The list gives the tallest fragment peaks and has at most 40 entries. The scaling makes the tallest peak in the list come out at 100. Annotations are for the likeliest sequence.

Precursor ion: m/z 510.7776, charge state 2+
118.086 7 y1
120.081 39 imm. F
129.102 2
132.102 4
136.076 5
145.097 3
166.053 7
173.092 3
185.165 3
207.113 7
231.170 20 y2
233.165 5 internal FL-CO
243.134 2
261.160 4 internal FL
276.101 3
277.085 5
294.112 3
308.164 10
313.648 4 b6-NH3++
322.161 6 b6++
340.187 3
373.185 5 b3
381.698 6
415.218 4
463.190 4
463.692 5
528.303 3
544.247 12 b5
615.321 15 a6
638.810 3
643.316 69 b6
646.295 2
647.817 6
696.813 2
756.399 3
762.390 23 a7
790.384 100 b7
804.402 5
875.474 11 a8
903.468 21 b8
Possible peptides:
* TRDGNVFLV 99%
Monoisotopic mass: 1019.5400 Da
Intensity explained: 77%
Bond coverage: 5 of 8
Protein match: Nuclear factor erythroid 2-related factor 2 (NFE2L2, Q16236)

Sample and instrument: Sample source (organism): Homo sapiens. Sample details: extract: HLA-I bound peptides (immunoprecipitation). Enzyme field: none; sample not digested. Note that the data were acquired on Orbitrap Fusion Lumos with HCD fragmentation.